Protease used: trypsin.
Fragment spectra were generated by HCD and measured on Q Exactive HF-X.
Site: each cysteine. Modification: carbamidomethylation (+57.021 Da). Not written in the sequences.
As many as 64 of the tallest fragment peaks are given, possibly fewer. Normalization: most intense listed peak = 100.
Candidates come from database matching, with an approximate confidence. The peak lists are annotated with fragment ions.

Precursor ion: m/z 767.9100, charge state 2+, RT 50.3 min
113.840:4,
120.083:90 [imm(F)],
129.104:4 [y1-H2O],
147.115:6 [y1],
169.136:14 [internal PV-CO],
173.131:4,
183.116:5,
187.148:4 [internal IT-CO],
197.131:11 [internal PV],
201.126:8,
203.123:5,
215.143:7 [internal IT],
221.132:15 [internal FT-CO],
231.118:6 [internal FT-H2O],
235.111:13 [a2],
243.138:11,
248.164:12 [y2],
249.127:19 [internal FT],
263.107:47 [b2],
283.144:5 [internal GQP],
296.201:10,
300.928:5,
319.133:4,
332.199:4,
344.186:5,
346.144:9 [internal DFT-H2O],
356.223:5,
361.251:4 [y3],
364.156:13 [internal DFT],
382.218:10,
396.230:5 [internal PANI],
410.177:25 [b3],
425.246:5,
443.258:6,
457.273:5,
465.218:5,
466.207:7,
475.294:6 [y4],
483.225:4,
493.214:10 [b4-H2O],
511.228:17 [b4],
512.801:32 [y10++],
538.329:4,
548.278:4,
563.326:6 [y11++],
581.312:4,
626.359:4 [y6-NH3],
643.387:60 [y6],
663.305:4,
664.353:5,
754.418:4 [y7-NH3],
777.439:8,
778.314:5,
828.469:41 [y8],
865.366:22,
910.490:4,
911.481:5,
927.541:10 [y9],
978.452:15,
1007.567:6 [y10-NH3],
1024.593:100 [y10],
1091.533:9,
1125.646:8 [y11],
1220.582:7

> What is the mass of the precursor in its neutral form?
M = (m/z − 1.00728) × 2 = 1533.805 Da.

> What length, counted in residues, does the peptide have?
14 residues long.

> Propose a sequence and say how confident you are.
FDFTPVGQPANITK, confident, 99%
Likely also present: VTIELLSDDTDNAK (2+), giving b2 201.126, y3 332.199, b4 443.258, y5 548.278, y6 663.305, y8 865.366, y9 978.452, y10 1091.533, y11 1220.582